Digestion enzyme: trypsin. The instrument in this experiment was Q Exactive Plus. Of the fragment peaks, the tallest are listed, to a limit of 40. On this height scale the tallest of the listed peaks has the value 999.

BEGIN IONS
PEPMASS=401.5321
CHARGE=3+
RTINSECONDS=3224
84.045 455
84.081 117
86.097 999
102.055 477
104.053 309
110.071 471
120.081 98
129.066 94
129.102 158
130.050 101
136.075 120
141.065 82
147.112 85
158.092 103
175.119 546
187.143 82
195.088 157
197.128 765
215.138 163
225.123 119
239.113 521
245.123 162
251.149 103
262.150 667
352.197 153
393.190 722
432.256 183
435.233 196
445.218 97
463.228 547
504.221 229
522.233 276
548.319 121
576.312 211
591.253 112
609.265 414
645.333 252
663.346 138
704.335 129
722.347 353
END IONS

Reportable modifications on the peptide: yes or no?
No modifications to list.

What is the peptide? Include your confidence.
1. ELTHLSEMSR: 0.99

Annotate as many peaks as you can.
84.045 (immonium E-18) | 86.097 (immonium L/I) | 102.055 (a1) | 104.053 (immonium M) | 110.071 (immonium H) | 158.092 (y1-17) | 175.119 (y1) | 215.138 (a2) | 225.123 (b2-18) | 239.113 (internal TH) | 245.123 (y2-17) | 251.149 (internal HL) | 262.150 (y2) | 352.197 (internal LTH) | 393.190 (y3) | 463.228 (b4-18) | 504.221 (y4-18) | 522.233 (y4) | 576.312 (b5-18) | 591.253 (y5-18) | 609.265 (y5) | 663.346 (b6-18) | 704.335 (y6-18) | 722.347 (y6)

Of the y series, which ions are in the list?
y1, y2, y3, y4, y5 and y6.

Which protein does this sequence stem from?
3',5'-cyclic-AMP phosphodiesterase 4D (Pde4d, Q01063), residues 254 to 263 (shared; other genes: 2).

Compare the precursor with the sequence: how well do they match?
The error is -1.4 ppm, given a calculated m/z of 401.5327.